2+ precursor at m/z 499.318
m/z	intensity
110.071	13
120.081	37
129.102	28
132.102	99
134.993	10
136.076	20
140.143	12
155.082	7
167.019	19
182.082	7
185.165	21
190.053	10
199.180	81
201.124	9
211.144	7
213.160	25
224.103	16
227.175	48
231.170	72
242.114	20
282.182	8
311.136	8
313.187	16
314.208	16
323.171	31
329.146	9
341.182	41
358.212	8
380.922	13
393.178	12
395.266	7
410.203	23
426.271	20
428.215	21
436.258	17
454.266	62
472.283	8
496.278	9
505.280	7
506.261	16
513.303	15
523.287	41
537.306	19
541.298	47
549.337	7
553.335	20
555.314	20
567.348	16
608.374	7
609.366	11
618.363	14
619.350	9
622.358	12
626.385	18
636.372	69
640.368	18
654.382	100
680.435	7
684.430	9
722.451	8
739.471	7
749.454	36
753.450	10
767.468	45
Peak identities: 132.102 y1 +L; 231.170 y2 +V; 684.430 y7; 227.175 b2 +LL; 314.208 b3 +S; 555.314 b6 +PGS; 654.382 b7 +V; 767.468 b8 +L; 213.160 y2-H2O; 753.450 y8-H2O; 537.306 b6-H2O; 636.372 b7-H2O; 749.454 b8-H2O; 199.180 a2; 626.385 a7; 739.471 a8; 155.082 PG internal; 201.124 LS internal; 224.103 SPG-H2O internal; 242.114 SPG internal; 329.146 SPGS internal; 341.182 PGSV internal; 454.266 PGSVL internal; 553.335 PGSVLV internal
First choice: LLSPGSVLVL
Reliability: 0.99
Modifications: none | Chemical formula: C47H84N10O13 | Taxon: Homo sapiens | Neutral mass: 996.621 Da | Order taken from the database: P4-S6

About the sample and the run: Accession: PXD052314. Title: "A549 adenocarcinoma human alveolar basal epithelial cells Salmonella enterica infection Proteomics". Species in the dataset: Escherichia coli and Homo sapiens. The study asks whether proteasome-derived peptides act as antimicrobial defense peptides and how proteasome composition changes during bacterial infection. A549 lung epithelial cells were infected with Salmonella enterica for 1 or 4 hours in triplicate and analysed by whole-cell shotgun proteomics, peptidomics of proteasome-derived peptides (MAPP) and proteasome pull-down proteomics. Recorded for this sample: strain: A549; material: cells. Note that the peptides were measured with no protease digestion. Note that the data were acquired on Orbitrap Exploris 480 with HCD fragmentation.